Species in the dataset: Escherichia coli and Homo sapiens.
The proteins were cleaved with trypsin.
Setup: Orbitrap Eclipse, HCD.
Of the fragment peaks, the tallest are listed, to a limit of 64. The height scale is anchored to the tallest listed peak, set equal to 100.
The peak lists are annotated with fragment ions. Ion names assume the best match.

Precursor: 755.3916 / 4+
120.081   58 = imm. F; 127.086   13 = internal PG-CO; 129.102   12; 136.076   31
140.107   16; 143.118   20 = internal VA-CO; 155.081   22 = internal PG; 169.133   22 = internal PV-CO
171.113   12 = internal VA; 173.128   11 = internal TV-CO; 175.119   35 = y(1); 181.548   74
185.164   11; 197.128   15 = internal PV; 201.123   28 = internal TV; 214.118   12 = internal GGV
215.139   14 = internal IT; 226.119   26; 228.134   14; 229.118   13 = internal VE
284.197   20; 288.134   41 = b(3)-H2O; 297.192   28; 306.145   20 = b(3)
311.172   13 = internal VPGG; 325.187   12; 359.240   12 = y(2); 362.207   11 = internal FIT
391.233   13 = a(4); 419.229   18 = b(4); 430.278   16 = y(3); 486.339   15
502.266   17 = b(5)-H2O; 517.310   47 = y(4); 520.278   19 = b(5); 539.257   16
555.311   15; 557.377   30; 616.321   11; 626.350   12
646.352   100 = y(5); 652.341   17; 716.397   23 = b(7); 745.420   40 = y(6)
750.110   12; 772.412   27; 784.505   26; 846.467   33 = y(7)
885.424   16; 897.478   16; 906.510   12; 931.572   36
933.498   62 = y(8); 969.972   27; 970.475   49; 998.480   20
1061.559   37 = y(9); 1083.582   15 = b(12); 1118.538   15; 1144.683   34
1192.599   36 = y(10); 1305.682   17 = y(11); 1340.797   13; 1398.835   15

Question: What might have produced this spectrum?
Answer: ASFITPVPGGVGPMTVAMLMQSTVESAK(+56.03)R
Chance of being right: 90%

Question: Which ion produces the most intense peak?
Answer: m/z 646.352: y(5), the last 5 residues (ESAKR), charge 1+.